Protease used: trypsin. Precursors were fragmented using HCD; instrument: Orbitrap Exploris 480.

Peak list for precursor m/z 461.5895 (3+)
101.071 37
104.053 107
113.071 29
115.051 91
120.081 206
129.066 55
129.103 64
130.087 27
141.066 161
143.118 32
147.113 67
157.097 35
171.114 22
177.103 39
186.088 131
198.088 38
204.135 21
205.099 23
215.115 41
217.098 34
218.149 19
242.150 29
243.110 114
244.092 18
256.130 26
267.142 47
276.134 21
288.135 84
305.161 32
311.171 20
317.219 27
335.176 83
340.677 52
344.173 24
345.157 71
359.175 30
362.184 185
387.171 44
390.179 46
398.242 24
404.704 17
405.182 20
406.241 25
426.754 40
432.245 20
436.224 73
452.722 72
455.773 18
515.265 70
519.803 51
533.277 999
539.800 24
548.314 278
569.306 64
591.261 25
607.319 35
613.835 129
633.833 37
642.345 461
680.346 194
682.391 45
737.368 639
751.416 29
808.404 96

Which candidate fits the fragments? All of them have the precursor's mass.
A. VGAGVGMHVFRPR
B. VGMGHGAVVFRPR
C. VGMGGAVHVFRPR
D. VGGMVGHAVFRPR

Answer: C
Matched b and y ions stand at 6 for A, 9 for B, 11 for C and 7 for D.

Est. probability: 99%
Assignments: immonium M 104.053, immonium F 120.081, a2 129.103, b2 157.097, int. GGA 186.088, b3 288.135, b4 345.157, b9^2 404.704, y6^2 406.241, y7^2 455.773, y9^2 519.803, y10-NH3^2 539.800, y10^2 548.314, y11^2 613.835, y12-NH3^2 633.833, y12^2 642.345, b9 808.404